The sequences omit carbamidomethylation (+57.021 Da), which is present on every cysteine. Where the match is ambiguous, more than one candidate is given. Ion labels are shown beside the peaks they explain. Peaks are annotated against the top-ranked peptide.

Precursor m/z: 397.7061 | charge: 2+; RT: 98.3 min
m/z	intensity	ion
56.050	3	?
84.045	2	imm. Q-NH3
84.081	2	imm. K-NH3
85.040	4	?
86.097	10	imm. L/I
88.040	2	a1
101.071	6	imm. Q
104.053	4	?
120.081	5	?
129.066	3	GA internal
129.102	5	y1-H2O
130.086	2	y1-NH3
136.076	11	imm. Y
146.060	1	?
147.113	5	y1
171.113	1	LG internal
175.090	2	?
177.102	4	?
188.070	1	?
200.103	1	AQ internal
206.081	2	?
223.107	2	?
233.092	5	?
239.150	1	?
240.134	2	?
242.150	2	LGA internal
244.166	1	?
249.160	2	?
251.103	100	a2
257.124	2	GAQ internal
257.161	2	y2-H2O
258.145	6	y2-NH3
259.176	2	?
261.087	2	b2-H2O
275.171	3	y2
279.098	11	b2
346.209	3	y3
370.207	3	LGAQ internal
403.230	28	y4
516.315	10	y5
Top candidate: DYLGAQK
P(correct): 99%
Mods: none | Monoisotopic mass: 793.3970 Da | Explained intensity: 85% | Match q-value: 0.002 | Order not fixed by the main ion series: D1-Y2

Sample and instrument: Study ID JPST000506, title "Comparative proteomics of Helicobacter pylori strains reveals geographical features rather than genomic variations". Sample details: organism: Helicobacter pylori. Peptides were produced with trypsin as the protease.